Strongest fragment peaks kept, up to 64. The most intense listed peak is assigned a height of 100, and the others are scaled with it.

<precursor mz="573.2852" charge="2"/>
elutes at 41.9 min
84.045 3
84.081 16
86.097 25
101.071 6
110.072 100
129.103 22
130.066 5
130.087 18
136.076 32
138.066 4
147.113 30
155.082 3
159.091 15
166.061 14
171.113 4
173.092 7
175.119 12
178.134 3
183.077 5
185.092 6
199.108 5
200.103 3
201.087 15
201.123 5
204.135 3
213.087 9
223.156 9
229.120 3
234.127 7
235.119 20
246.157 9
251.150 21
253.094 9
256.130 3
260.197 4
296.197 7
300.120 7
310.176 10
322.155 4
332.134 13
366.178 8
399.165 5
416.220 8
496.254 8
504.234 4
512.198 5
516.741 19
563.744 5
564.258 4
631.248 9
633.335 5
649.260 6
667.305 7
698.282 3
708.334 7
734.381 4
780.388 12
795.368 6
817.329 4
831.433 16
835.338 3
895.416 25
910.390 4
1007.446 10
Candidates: {"LHDLYEEAR": "firm, 99%"}
Modifications: none
Formula: C50H76N14O17
Precursor error: +4.0 ppm
Bond coverage: 6 of 8
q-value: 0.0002
Source protein: Eukaryotic translation initiation factor 3 subunit A (egl-45, P34339)
Residues: 735-743
Protein's organism: Caenorhabditis elegans
Precursor neutral mass: 1144.556 Da
Peak annotations:
175.119  y1
246.157  y2
667.305  y5
780.388  y6
895.416  y7
516.741  y8 2+
251.150  b2
366.178  b3
223.156  a2
173.092  internal-EA-CO
183.077  internal-EA-H2O
201.087  internal-EA
201.123  internal-DL-CO
229.120  internal-DL
253.094  internal-HD
84.045  immonium E-H2O
86.097  immonium L/I
110.072  immonium H
136.076  immonium Y
Apparently also in the isolation window: HPDSPDWYK, charge 2, m/z 572.76; its peaks: y1 147.113, b2 235.119, y2 310.176, y3 496.254, b6 649.260, y5 708.334, y6 795.368, b7 835.338, y7 910.390, y8 1007.446

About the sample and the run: Species listed for the study: Caenorhabditis elegans and Homo sapiens. Proteolysis was carried out with trypsin. The instrument in this experiment was Q Exactive HF; ions were fragmented by HCD.